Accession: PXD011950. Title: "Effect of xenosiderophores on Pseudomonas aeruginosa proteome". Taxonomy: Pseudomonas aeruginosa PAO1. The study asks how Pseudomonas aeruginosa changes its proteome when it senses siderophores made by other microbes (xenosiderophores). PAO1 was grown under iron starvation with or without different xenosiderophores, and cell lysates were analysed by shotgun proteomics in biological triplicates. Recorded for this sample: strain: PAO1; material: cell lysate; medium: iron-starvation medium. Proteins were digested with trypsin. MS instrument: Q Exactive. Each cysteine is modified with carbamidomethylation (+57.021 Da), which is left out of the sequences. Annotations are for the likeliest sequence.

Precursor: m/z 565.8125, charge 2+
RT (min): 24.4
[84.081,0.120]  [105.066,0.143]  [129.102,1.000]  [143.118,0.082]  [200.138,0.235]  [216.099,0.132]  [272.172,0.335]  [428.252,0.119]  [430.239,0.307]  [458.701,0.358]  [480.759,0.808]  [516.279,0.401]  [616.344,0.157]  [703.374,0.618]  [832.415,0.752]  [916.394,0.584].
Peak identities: {"y9++": 480.759, "y8": 832.415, "y7": 703.374, "y10++": 516.279, "y2": 272.172, "y4": 430.239, "internal-AK": 200.138, "y6": 616.344, "imm(K-NH3)": 84.081, "b4": 428.252, "a2": 143.118}
Candidate: VAKESSVGTPR (near certain)
PTMs: none
Formula: C47H83N15O17
Calculated mass: 1129.6091 Da
Intensity explained: 64%
Bond coverage: 7 of 10
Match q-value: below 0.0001
From protein: Secreted protein (PA3611, Q9HY15)
Position in protein: 34-44
Neutral mass: 1129.610 Da